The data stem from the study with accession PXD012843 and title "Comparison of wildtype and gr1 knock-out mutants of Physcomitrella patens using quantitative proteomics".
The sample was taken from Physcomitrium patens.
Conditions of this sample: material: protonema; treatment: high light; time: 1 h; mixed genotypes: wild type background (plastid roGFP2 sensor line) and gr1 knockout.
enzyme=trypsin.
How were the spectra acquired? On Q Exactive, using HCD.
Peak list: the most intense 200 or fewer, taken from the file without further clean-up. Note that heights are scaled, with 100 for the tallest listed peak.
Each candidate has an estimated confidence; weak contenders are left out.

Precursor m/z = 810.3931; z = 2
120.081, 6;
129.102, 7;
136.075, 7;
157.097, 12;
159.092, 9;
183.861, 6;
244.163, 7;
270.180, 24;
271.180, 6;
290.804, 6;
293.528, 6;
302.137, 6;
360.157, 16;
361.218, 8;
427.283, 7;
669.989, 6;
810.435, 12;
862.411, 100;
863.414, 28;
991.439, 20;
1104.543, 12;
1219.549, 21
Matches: {"GVLMDLEPGTMDSVR": "99%"}
Formula: C67H114N18O24S2; Theoretical neutral mass: 1618.7695 Da; Backbone bonds with an ion: 7 of 14; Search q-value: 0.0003; Taxon: Physcomitrium patens
Assignments: 361.218 y3, 862.411 y8, 991.439 y9, 1104.543 y10, 1219.549 y11, 157.097 b2, 270.180 b3, 129.102 a2, 360.157 internal LMD, 863.414 y8+i